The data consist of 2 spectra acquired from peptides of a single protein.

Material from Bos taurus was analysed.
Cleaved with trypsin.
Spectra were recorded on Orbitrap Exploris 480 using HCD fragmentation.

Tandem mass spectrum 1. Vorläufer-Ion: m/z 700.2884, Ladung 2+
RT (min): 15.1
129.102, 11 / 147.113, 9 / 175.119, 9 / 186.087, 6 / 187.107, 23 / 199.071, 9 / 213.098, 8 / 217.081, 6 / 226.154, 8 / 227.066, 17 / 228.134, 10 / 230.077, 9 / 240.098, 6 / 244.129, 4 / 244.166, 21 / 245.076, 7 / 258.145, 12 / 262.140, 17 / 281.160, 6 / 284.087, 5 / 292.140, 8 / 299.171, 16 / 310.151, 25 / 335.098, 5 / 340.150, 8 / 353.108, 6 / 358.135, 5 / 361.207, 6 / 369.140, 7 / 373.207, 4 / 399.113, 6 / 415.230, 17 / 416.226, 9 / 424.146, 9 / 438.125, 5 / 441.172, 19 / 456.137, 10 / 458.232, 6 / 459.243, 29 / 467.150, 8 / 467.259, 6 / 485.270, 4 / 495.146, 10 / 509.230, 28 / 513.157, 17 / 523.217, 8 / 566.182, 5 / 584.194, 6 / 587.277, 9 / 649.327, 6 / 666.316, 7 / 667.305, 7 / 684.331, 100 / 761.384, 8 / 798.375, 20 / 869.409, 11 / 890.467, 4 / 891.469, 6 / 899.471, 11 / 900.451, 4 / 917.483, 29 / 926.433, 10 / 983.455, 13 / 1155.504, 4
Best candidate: EDGDGGANPGDGNPK (prob. 0.99)
Fragment ions:
* 147.113 = y1
* 244.166 = y2
* 415.230 = y4
* 587.277 = y6
* 684.331 = y7
* 798.375 = y8
* 869.409 = y9
* 926.433 = y10
* 983.455 = y11
* 1155.504 = y13
* 245.076 = b2
* 129.102 = y1-18
* 226.154 = y2-18
* 666.316 = y7-18
* 667.305 = y7-17
* 227.066 = b2-18
* 284.087 = b3-18
* 399.113 = b4-18
* 456.137 = b5-18
* 513.157 = b6-18
* 584.194 = b7-18
* 217.081 = a2
* 186.087 = AN internal
* 230.077 = GDG internal
* 441.172 = PGDGN internal

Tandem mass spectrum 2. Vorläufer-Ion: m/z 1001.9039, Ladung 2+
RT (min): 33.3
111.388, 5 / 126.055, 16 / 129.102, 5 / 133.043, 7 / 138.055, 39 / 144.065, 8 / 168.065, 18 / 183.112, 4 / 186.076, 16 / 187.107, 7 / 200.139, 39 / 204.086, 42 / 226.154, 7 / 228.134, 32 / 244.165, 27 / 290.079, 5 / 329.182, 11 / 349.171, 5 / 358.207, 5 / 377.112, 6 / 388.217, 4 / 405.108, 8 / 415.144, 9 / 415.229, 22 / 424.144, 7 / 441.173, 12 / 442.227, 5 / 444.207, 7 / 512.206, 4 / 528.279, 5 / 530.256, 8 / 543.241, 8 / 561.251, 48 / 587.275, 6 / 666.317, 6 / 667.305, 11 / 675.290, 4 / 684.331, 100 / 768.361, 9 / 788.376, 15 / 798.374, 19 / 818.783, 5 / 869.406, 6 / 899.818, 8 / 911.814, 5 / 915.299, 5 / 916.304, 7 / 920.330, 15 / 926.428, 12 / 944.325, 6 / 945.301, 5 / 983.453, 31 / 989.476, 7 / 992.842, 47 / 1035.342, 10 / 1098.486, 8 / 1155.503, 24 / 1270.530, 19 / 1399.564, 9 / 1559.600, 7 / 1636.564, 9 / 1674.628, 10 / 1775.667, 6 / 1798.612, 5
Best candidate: NLTDC(cam)EDGDGGANPGDGNPK (prob. 0.99)
Fragment ions:
* 244.165 = y2
* 358.207 = y3
* 415.229 = y4
* 530.256 = y5
* 587.275 = y6
* 684.331 = y7
* 798.374 = y8
* 869.406 = y9
* 926.428 = y10
* 983.453 = y11
* 1098.486 = y12
* 1155.503 = y13
* 1270.530 = y14
* 1399.564 = y15
* 1559.600 = y16
* 1674.628 = y17
* 1775.667 = y18
* 228.134 = b2
* 329.182 = b3
* 444.207 = b4
* 129.102 = y1-18
* 226.154 = y2-18
* 666.317 = y7-18
* 667.305 = y7-17
* 200.139 = a2
* 290.079 = C(cam)E internal
* 377.112 = TDC(cam) internal
* 405.108 = DC(cam)E internal
* 441.173 = PGDGN internal
* 133.043 = C(cam) immonium

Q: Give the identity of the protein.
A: Solute carrier family 12 member 5 (SLC12A5, A8KC65).

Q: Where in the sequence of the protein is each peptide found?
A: NLTDCEDGDGGANPGDGNPK (57-76), EDGDGGANPGDGNPK (62-76).

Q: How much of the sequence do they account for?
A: Coverage by residue: 20 of 1169 (2%).